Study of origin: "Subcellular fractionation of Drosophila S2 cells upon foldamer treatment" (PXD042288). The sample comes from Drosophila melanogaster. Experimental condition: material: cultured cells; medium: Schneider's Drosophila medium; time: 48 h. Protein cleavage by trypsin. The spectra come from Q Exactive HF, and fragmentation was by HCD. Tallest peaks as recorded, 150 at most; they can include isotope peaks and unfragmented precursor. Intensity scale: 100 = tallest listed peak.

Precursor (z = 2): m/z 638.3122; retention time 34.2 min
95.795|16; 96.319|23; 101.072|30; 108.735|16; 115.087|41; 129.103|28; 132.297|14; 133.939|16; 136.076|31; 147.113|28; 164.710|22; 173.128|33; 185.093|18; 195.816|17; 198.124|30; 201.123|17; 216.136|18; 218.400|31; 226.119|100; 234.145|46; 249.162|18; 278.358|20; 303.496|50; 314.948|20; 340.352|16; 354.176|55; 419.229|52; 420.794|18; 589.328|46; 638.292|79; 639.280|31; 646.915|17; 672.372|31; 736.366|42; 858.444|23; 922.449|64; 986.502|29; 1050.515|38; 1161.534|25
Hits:
1. PQQWM(+15.99)GLGQSK - high
Mods: oxidation on M5; Chemical formula: C55H86N16O17S; Error: +1.6 ppm; Matched intensity: 55%; Bonds covered: 7 of 10; Measured neutral mass: 1274.610 Da; Cleavage: one end was not made by the enzyme; Order not fixed by the main ion series: P1-Q2, G6-L7, G8-Q9
Labelled peaks:
m/z 226.119: b2
m/z 922.449: y8
m/z 354.176: b3
m/z 419.229: y4
m/z 589.328: y6
m/z 234.145: y2
m/z 736.366: y7
m/z 1050.515: y9
m/z 672.372: y7-CH4SO
m/z 101.072: imm(Q)
m/z 198.124: a2
m/z 986.502: y9-CH4SO
m/z 129.103: y1-H2O
m/z 147.113: y1
m/z 1161.534: y10-NH3
m/z 858.444: y8-CH4SO
m/z 216.136: y2-H2O